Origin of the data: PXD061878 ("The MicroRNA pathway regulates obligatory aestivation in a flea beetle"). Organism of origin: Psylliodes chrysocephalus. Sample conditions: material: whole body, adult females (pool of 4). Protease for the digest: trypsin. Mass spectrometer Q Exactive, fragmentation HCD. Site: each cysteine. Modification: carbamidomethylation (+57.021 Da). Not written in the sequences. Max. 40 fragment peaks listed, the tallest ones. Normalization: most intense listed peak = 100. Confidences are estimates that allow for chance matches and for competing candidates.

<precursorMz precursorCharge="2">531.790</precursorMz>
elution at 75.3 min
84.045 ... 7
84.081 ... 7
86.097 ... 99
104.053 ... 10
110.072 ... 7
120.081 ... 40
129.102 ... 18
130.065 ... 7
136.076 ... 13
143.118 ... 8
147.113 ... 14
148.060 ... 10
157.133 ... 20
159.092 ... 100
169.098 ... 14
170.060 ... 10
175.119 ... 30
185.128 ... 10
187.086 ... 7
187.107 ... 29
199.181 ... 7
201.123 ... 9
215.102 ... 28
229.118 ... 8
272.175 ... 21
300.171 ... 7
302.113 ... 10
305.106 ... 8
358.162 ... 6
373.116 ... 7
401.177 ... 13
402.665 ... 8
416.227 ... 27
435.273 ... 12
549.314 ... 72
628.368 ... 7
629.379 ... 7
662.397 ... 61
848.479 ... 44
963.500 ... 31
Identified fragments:
mz,ion
86.097,L/I immonium
120.081,F immonium
159.092,W immonium
175.119,y1
187.107,a2
215.102,b2
272.175,int(WL-CO)
300.171,int(WL)
302.113,int(DW)
401.177,b3
416.227,y6-NH3++
435.273,y3
549.314,y4
662.397,y5
848.479,y6
963.500,y7
Interpretation: VDWLNFLR (confident, 99%)
PTMs: none | Elemental formula: C51H75N13O12 | Observed mass: 1061.565 Da | Residues the ladder does not order: F6-L7